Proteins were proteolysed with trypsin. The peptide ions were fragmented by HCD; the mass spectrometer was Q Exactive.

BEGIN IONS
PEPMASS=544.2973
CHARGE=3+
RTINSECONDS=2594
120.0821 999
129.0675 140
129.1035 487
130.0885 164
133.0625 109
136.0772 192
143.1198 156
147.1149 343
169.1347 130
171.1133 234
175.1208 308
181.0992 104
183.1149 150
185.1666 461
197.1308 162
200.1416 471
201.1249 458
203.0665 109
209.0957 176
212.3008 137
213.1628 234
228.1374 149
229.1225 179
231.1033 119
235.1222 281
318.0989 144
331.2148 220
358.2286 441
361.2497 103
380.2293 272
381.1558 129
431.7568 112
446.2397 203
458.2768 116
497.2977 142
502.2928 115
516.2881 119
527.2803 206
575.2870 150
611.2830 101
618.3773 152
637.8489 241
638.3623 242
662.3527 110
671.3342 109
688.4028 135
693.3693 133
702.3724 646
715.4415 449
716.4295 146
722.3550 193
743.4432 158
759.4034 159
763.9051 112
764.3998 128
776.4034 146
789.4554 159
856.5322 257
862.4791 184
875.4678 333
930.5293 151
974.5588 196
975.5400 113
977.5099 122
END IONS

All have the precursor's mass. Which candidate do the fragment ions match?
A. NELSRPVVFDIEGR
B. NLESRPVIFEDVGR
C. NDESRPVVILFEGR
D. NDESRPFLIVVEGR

NLESRPVIFEDVGR, option B. Matches (b and y ions) = 3 for A, 9 for B, 1 for C and 1 for D.

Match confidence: almost certain
Fragment matches: 120.0821 -> immonium F | 175.1208 -> y1 | 200.1416 -> a2 | 228.1374 -> b2 | 331.2148 -> y3 | 446.2397 -> y4 | 516.2881 -> y9 2+ | 575.2870 -> y5 | 637.8489 -> y11 2+ | 693.3693 -> y12-H2O 2+ | 702.3724 -> y12 2+ | 722.3550 -> y6